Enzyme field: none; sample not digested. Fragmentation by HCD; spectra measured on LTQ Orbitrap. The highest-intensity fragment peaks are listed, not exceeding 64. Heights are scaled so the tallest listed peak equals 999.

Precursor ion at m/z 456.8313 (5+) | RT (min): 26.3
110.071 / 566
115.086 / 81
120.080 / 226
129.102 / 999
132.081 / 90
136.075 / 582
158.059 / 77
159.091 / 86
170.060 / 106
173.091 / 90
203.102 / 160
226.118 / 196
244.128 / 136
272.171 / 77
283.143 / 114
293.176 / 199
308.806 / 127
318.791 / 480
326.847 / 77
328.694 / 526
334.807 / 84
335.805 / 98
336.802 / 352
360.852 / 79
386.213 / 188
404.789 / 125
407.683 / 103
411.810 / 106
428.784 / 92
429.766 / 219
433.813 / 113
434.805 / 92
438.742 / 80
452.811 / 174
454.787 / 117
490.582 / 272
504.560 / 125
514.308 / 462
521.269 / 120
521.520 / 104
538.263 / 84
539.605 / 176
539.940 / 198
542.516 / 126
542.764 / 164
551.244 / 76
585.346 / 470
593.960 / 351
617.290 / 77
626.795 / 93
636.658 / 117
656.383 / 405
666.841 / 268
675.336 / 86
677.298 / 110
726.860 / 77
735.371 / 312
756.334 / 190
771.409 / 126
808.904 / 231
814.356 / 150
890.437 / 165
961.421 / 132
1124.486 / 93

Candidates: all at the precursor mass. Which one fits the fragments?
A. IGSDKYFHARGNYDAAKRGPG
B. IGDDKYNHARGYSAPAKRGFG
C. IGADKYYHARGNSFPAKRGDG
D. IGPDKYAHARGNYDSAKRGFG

Answer A: IGSDKYFHARGNYDAAKRGPG. Per candidate, the matched b and y ions number 16 for A, 0 for B, 3 for C and 0 for D.

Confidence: 99%
Interpreted peaks: 173.091 y2+, 386.213 y4+, 514.308 y5+, 585.346 y6+, 293.176 y6++, 656.383 y7+, 328.694 y7++, 771.409 y8+, 666.841 y13++, 735.371 y14++, 490.582 y14+++, 808.904 y15++, 539.605 y15+++, 890.437 y16++, 593.960 y16+++, 636.658 y17+++, 726.860 y14-NH3++, 244.128 int DK, 110.071 immonium H, 120.080 immonium F, 136.075 immonium Y, 539.940 y15+++ iso1